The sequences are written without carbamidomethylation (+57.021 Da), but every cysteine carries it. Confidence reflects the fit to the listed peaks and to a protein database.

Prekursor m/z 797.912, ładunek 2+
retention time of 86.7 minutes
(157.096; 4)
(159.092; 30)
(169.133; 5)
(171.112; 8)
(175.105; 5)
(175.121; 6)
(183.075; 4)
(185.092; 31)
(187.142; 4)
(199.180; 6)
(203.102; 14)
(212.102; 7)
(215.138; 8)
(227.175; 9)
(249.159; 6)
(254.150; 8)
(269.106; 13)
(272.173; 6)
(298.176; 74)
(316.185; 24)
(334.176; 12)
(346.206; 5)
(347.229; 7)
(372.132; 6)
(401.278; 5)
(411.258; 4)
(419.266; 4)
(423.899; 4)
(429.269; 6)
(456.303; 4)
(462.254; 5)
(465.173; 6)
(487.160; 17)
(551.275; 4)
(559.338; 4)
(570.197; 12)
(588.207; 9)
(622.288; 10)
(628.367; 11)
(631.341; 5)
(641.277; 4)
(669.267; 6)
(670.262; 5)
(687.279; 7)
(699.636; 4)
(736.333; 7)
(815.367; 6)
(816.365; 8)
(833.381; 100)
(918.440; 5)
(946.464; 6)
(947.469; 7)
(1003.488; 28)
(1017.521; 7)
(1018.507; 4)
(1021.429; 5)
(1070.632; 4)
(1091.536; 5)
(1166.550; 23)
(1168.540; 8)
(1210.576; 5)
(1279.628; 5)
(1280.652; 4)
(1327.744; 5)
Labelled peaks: 171.112: internal GI; 175.105: a2+; 185.092: b2-H2O+; 187.142: internal TL-CO; 199.180: internal LL-CO; 203.102: b2+; 212.102: internal PN; 215.138: internal TL; 227.175: internal LL; 298.176: b3-H2O+; 316.185: b3+; 334.176: internal LYG; 347.229: y3+; 372.132: internal PNC; 401.278: a4+; 411.258: b4-H2O+; 429.269: b4+; 462.254: y4+; 487.160: internal PNCD; 588.207: internal PNCDT; 622.288: y5+; 631.341: b6-H2O+; 687.279: internal PNCDTV; 736.333: y6+; 815.367: y7-H2O+; 816.365: y7-NH3+; 833.381: y7+; 946.464: y8+; 947.469: y8+ isotope; 1003.488: y9+; 1166.550: y10+; 1279.628: y11+
Peptide call: TTLLYGIPNCDTVK
Chance of being right: 99%
Monoisotopic mass: 1593.8072 Da | Share of listed intensity explained: 70% | Backbone bonds with an ion: 10 of 13 | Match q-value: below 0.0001 | From protein: Arsenate reductase or related protein (Glutaredoxin family) (arsC3, Q1LNH2) | Position in protein: 2-15 | Observed mass: 1593.809 Da | Order not fixed by the main ion series: T12-K14

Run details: Sample species: Cupriavidus metallidurans CH34. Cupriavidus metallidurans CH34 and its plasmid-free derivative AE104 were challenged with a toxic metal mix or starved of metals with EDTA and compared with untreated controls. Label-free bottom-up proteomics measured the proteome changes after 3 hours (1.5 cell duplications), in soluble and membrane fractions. Sample conditions: medium: Tris-buffered mineral salt medium with sodium gluconate. Protease: trypsin. Peptides were fragmented with HCD and the spectra were recorded on Orbitrap Exploris 480.